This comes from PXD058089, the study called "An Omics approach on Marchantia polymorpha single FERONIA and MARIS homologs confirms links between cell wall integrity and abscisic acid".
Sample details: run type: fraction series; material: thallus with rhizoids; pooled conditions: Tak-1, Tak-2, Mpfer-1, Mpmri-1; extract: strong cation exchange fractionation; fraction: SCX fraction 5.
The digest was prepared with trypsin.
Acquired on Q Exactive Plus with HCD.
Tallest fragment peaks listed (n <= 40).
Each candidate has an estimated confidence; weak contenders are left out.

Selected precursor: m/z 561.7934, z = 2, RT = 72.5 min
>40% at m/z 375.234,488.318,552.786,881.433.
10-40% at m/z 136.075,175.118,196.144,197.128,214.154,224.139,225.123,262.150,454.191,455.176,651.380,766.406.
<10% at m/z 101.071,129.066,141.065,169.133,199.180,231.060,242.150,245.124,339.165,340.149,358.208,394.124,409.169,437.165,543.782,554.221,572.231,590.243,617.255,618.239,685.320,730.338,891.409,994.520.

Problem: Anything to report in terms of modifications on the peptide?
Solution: No, there is none to report.

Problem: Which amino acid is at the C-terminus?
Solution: R = arginine.

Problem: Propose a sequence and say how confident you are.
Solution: QLDDYLLSR (0.99)

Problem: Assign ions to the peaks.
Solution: 175.118: y1+, 262.150: y2+, 375.234: y3+, 488.318: y4+, 651.380: y5+, 766.406: y6+, 881.433: y7+, 994.520: y8+, 242.150: b2+, 245.124: y2-NH3+, 358.208: y3-NH3+, 224.139: b2-H2O+, 225.123: b2-NH3+, 339.165: b3-H2O+, 340.149: b3-NH3+, 454.191: b4-H2O+, 455.176: b4-NH3+, 617.255: b5-H2O+, 618.239: b5-NH3+, 730.338: b6-H2O+, 101.071: a1+, 214.154: a2+, 552.786: parent-H2O++, 231.060: internal DD, 394.124: internal DDY, 136.075: imm(Y)

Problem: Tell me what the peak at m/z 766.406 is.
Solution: For m/z 766.406, the assignment is y6+: the last 6 residues (DYLLSR), charge 1+.

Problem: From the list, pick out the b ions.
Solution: b2.

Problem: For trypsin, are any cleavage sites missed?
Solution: No missed sites.